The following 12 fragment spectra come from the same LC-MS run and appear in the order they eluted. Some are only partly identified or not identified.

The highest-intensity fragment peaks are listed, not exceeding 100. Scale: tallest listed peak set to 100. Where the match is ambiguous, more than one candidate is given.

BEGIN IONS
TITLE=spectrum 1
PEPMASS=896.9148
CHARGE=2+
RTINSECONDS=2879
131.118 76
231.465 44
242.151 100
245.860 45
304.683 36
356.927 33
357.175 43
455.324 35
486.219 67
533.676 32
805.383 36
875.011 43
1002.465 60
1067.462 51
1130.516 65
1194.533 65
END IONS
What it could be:
* LQDEIQNM[Oxidation]K[Acetyl]EEMAR	probable, 90%
Formula: C72H121N21O28S2; Precursor mass error: +1.1 ppm; Share of listed intensity explained: 45%; Species: Homo sapiens; Measured neutral mass: 1791.815 Da
Explained peaks:
242.151 → b2
357.175 → b3
486.219 → b4
805.383 → y6
1002.465 → y8-CH4SO
1194.533 → y9

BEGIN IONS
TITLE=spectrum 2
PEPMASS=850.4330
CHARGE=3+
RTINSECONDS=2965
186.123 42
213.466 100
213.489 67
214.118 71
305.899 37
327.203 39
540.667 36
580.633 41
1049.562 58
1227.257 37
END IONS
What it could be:
* NVIIWGNHSSTQYPDVNHAK[Acetyl]VK	possible, 55%
* NVIIWGNHSSTQYPDVNHAKVK[Acetyl]	unlikely, 5%
* something else	possible, 40%
Measured neutral mass: 2548.277 Da
Explained peaks (top candidate):
186.123 → a2
214.118 → b2
327.203 → b3
1049.562 → y9

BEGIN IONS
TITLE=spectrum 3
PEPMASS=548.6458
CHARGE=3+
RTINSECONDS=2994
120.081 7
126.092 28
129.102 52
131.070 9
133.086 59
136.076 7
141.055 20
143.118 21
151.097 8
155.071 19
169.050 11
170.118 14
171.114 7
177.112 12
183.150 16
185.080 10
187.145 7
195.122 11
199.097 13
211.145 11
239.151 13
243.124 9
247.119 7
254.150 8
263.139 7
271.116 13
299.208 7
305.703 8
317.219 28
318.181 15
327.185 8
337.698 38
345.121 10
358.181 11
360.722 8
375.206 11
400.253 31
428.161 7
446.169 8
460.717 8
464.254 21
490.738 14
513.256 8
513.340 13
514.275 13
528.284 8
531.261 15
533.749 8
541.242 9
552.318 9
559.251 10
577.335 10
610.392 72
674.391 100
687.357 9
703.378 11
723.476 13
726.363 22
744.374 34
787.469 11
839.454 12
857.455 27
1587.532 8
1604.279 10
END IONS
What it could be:
* GLKPSC[Carbamidomethyl]TIIPLM[Oxidation]K[Acetyl]K	confident, 98%
Formula: C73H130N18O20S2; Precursor mass error: +0.3 ppm; Share of listed intensity explained: 56%; Species: Homo sapiens; Measured neutral mass: 1642.916 Da
Explained peaks:
126.092 → Imm-K(ac)-NH3
129.102 → y1-H2O
143.118 → a2
171.114 → b2
299.208 → b3
317.219 → y2
337.698 → y5++
345.121 → int. PSC[Carbamidomethyl]
358.181 → int. PLM[Oxidation]
400.253 → y3-CH4SO
446.169 → int. PSC[Carbamidomethyl]T
464.254 → y3
513.340 → y4-CH4SO
528.284 → int. PLM[Oxidation]K[Acetyl]
559.251 → int. PSC[Carbamidomethyl]TI
577.335 → y4
610.392 → y5-CH4SO
674.391 → y5
723.476 → y6-CH4SO
726.363 → b7-H2O
744.374 → b7
787.469 → y6
839.454 → b8-H2O
857.455 → b8

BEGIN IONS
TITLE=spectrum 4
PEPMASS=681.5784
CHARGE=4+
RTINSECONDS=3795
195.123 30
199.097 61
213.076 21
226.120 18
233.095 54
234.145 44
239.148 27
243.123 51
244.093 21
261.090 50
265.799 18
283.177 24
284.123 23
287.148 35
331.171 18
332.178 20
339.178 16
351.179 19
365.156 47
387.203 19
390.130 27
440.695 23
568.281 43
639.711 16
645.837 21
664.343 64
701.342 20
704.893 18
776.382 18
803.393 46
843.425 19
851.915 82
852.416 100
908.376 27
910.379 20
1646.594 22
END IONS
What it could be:
* MEEFKDQLPADEC[Carbamidomethyl]NK[Acetyl]LKEEISK	possible, 50%
* MEEFKDQLPADEC[Carbamidomethyl]NKLK[Acetyl]EEISK	unlikely, 35%
Species: Homo sapiens; Measured neutral mass: 2722.284 Da
Explained peaks (top candidate):
233.095 → a2
234.145 → y2
261.090 → b2
284.123 → int. PAD
390.130 → b3
568.281 → y14+++
645.837 → y10++
803.393 → y13++
851.915 → y14++
852.416 → y14++ isotope
908.376 → b7

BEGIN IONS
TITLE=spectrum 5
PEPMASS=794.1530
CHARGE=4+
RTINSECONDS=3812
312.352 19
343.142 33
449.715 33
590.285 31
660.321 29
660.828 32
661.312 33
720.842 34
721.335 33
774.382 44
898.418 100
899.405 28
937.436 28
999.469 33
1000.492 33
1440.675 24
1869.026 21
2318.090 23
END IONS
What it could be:
* ALSDHHIYLEGTLLK[Acetyl]PNMVTPGHAC[Carbamidomethyl]TQK	probable, 90%
Formula: C139H221N39O42S2; Precursor mass error: +1.0 ppm; Share of listed intensity explained: 74%; Species: Homo sapiens; Measured neutral mass: 3172.583 Da
Explained peaks:
343.142 → int. PNM
449.715 → y8++
590.285 → b10++
660.321 → b12-H2O++
660.828 → b12-H2O++ isotope
661.312 → b6
720.842 → y13++
774.382 → b7
898.418 → y8
937.436 → b8
999.469 → y9
1440.675 → y13

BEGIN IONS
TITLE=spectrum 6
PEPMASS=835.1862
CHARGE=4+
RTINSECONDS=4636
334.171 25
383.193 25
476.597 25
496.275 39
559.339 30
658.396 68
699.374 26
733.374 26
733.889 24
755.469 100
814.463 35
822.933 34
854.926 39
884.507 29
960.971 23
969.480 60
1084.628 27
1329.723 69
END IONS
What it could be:
* SVVLM[Oxidation]SHLGRPDGVPM[Oxidation]PDK[Acetyl]YSLEPVAVELK	possible, 60%
* something else	possible, 40%
Measured neutral mass: 3336.716 Da
Explained peaks:
383.193 → int. PDK[Acetyl]
496.275 → int. PVAVE
559.339 → y5
755.469 → y7
854.926 → b16++
884.507 → y8
960.971 → b18++
1084.628 → y10

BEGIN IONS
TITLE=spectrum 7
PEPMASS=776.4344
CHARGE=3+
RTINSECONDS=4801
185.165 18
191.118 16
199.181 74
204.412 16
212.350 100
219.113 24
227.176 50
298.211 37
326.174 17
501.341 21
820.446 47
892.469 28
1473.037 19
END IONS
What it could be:
* IIAFVGSPVEDNEKDLVK[Acetyl]LAK	likely, 80%
* IIAFVGSPVEDNEK[Acetyl]DLVKLAK	unlikely, 5%
* something else	unlikely, 15%
Species: Homo sapiens; Measured neutral mass: 2326.281 Da
Explained peaks (top candidate):
191.118 → int. AF-CO
199.181 → a2
219.113 → int. AF
227.176 → b2
298.211 → b3
501.341 → y4
820.446 → y14++
892.469 → y16++

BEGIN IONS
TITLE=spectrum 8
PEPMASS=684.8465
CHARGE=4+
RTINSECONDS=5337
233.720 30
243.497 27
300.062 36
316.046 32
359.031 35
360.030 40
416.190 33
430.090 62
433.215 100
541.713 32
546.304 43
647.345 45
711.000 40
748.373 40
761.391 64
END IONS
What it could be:
* EVGK[Acetyl]DVSDEKLRDYIWNTLNSGR	unlikely, 35%
* EVGKDVSDEK[Acetyl]LRDYIWNTLNSGR	unlikely, 20%
* something else	possible, 45%
Measured neutral mass: 2735.357 Da
Explained peaks (top candidate):
416.190 → y4-NH3
433.215 → y4
546.304 → y5
647.345 → y6
748.373 → b13-H2O++
761.391 → y7

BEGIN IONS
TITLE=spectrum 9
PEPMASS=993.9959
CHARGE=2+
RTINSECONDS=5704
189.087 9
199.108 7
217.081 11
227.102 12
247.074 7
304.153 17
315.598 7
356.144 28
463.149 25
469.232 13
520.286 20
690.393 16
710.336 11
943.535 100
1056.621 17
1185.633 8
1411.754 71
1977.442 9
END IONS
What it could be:
* DTMDLPEELPGVK[Acetyl]PFTR	probable, 90%
Formula: C88H139N21O29S; Precursor mass error: +0.2 ppm; Share of listed intensity explained: 86%; Species: Homo sapiens; Measured neutral mass: 1985.977 Da
Explained peaks:
189.087 → a2
199.108 → int. PE-CO
217.081 → b2
227.102 → int. PE
247.074 → int. MD
356.144 → int. PEE
463.149 → b4
469.232 → int. LPEE
520.286 → y4
690.393 → y5
943.535 → y8
1056.621 → y9
1411.754 → y12

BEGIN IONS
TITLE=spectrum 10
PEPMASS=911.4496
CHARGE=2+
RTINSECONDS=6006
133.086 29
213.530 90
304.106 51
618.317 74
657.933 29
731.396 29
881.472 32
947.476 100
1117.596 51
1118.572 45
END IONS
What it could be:
* DLM[Oxidation]TDLK[Acetyl]SEISGDLAR	probable, 90%
Formula: C75H128N20O30S; Precursor mass error: +1.1 ppm; Share of listed intensity explained: 48%; Species: Homo sapiens; Measured neutral mass: 1820.885 Da
Explained peaks:
618.317 → y6
731.396 → y7
947.476 → y9
1117.596 → y10

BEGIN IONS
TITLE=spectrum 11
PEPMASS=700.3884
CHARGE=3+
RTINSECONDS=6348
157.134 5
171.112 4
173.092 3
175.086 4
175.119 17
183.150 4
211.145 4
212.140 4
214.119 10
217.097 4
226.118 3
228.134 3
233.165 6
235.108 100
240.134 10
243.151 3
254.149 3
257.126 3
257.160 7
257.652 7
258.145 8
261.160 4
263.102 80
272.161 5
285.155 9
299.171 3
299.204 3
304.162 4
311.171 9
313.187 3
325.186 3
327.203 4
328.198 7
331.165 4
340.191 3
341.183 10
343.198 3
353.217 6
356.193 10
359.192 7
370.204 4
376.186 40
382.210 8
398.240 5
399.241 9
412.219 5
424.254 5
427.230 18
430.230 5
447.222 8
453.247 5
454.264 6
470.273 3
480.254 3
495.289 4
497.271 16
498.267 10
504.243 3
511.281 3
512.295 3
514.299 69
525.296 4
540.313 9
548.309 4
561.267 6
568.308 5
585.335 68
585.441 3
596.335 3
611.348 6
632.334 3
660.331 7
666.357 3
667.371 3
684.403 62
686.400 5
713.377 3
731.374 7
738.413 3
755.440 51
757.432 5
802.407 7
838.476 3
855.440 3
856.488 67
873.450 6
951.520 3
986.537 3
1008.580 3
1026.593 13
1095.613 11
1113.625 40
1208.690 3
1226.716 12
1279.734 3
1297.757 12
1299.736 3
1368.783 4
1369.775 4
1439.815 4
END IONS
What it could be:
* DFLAGGVAAAISK[Acetyl]TAVAPIER	confident, 99%
Formula: C94H155N25O29; Precursor mass error: +0.5 ppm; Share of listed intensity explained: 80%; Species: Homo sapiens; Measured neutral mass: 2098.143 Da
Explained peaks:
171.112 → int. VA
173.092 → int. TA
175.119 → y1
183.150 → int. PI-CO
211.145 → int. PI
214.119 → int. GGV
228.134 → int. GVA
233.165 → int. FL-CO
235.108 → a2
240.134 → int. SK[Acetyl]-H2O
254.149 → int. K[Acetyl]T-H2O
257.652 → y4++
258.145 → int. SK[Acetyl]
261.160 → int. FL
263.102 → b2
272.161 → int. K[Acetyl]T
285.155 → int. AGGV
299.171 → int. LAGG
304.162 → y2
313.187 → int. VAAA
325.186 → int. K[Acetyl]TA-H2O
327.203 → int. AAAI
341.183 → int. SK[Acetyl]T-H2O
343.198 → int. K[Acetyl]TA
359.192 → int. SK[Acetyl]T
376.186 → b3
430.230 → int. SK[Acetyl]TA
447.222 → b4
497.271 → y4-NH3
504.243 → b5
514.299 → y4
548.309 → y10-H2O++
561.267 → b6
568.308 → y5-NH3
585.335 → y5
660.331 → b7
667.371 → y6-NH3
684.403 → y6
731.374 → b8
738.413 → y7-NH3
755.440 → y7
802.407 → b9
838.476 → y8-H2O
855.440 → b10-H2O
856.488 → y8
873.450 → b10
986.537 → b11
1008.580 → y9-H2O
1026.593 → y9
1095.613 → y10-H2O
1113.625 → y10
1208.690 → y11-H2O
1226.716 → y11
1279.734 → y12-H2O
1297.757 → y12
1368.783 → y13
1369.775 → y13 isotope
1439.815 → y14

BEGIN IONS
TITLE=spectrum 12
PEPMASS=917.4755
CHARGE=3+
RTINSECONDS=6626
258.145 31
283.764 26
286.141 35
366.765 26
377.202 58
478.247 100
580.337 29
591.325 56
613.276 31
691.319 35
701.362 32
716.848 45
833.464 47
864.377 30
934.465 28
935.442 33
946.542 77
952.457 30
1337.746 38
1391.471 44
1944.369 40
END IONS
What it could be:
* VIGMHYFSPVDK[Acetyl]M[Oxidation]QLLEIITTEK	probable, 85%
* VIGM[Oxidation]HYFSPVDK[Acetyl]MQLLEIITTEK	unlikely, 5%
Formula: C125H200N28O37S2; Precursor mass error: -0.9 ppm; Share of listed intensity explained: 50%; Species: Homo sapiens; Measured neutral mass: 2749.405 Da
Explained peaks (top candidate):
258.145 → y2-H2O
286.141 → int. DK[Acetyl]
377.202 → y3
478.247 → y4
591.325 → y5
833.464 → y7
935.442 → b8
946.542 → y8

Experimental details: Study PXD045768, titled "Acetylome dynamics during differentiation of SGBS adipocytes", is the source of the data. The analysed material came from Homo sapiens. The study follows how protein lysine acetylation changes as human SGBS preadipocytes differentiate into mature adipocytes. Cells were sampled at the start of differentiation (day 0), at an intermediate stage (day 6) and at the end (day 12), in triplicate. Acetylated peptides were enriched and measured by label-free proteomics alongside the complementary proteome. Conditions of this sample: strain: SGBS; material: differentiating adipocytes (cells); treatment: adipogenic differentiation; extract: acetyl-lysine immunoaffinity enriched peptides. The sample was digested using trypsin. Which instrument? Q Exactive HF.